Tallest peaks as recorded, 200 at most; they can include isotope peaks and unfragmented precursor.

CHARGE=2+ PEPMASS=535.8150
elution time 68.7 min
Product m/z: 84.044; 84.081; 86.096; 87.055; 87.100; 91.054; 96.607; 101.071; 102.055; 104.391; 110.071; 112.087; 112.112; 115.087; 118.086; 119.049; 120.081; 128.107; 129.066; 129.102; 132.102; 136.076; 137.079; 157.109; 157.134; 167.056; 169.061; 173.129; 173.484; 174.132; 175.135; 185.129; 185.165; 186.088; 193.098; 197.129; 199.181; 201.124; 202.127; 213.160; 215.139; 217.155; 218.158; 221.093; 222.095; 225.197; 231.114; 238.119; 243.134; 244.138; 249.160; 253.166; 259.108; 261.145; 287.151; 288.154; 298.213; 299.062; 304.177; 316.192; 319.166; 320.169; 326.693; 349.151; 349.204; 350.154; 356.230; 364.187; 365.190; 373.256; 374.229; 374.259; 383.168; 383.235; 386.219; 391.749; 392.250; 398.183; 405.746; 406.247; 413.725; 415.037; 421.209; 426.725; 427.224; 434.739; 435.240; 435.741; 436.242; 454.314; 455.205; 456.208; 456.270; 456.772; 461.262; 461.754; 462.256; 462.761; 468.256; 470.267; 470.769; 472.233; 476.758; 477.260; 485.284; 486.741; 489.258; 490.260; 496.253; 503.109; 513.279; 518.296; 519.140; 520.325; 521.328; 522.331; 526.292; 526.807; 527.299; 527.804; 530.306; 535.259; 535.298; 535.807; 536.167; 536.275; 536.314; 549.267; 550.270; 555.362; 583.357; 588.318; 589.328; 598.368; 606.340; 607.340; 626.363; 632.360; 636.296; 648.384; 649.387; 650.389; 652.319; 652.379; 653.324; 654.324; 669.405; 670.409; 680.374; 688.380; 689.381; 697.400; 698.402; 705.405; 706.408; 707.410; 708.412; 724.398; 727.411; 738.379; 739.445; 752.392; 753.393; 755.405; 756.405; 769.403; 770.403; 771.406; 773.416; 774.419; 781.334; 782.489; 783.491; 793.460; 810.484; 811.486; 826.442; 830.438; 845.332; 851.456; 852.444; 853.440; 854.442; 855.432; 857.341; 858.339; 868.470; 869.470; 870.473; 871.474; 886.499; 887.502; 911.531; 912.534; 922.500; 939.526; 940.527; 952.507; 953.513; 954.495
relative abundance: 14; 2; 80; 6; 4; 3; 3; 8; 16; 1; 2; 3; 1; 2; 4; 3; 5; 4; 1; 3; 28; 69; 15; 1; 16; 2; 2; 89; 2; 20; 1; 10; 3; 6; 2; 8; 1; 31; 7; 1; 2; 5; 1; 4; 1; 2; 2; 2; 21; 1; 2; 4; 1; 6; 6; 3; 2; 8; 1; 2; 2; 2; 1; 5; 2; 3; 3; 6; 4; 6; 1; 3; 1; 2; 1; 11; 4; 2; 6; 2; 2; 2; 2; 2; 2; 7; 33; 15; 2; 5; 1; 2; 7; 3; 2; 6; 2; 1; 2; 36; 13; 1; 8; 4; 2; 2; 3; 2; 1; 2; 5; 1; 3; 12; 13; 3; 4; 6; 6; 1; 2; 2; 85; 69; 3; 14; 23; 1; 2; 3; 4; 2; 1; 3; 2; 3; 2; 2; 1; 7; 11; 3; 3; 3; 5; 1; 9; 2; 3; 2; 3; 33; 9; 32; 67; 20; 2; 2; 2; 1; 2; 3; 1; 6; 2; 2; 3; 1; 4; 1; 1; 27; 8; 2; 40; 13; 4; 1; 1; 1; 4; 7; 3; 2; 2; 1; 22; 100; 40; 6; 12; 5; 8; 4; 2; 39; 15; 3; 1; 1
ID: ALLRENLEL
Match confidence: confident, 99%
Other contenders: nothing close
Source protein: Coiled-coil domain-containing protein 85C (CCDC85C, A6NKD9)
Protein positions: 136-144
Organism: Homo sapiens
Precursor neutral mass: 1069.615 Da
What each peak is:
84.044	immonium E-H2O
86.096	immonium L/I
87.055	immonium N
87.100	immonium L/I iso1
102.055	immonium E
112.087	immonium R-NH3
132.102	y1
157.134	a2
185.129	b2
243.134	y2-H2O
244.138	y2-H2O iso1
261.145	y2
298.213	b3
349.204	b6(2+)
374.229	y3
405.746	b7(2+)
406.247	b7(2+) iso1
435.240	y7-NH3(2+)
435.741	y7-NH3(2+) iso1
436.242	y7-NH3(2+) iso2
454.314	b4
461.262	b8-H2O(2+)
461.754	b8-NH3(2+)
462.256	b8-NH3(2+) iso1
462.761	b8-NH3(2+) iso2
470.267	b8(2+)
470.769	b8(2+) iso1
513.279	internal-LREN
526.807	precursor-H2O(2+)
527.299	precursor-NH3(2+)
527.804	precursor-NH3(2+) iso1
555.362	a5
583.357	b5
669.405	a6
670.409	a6 iso1
680.374	b6-NH3
697.400	b6
698.402	b6 iso1
755.405	y6-H2O
756.405	y6-H2O iso1
773.416	y6
774.419	y6 iso1
782.489	a7
783.491	a7 iso1
793.460	b7-NH3
810.484	b7
811.486	b7 iso1
869.470	y7-NH3
870.473	y7-NH3 iso1
871.474	y7-NH3 iso2
886.499	y7
887.502	y7 iso1
911.531	a8
912.534	a8 iso1
922.500	b8-NH3
939.526	b8
940.527	b8 iso1
Likely also present: SLYGQFRVV [z=2] - y1 118.086, b2 201.124, y2 217.155, b3 364.187, y3 373.256, b4 421.209, y4 520.325, b5 549.267, y5 648.384, y6 705.405, y7 868.470

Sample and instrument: Species of origin: Homo sapiens. Sample conditions: run type: fraction series; strain: SK-N-MC expressing HLA-A*02:01; material: cells; health: Ewing sarcoma; treatment: interferon gamma; dose: 100 IU/mL; time: 24 h; extract: HLA class I peptides (bb7.2 immunoprecipitation); fraction: 4. The peptides went into the measurement without being digested by a protease. Recorded with HCD fragmentation (instrument: Orbitrap Fusion).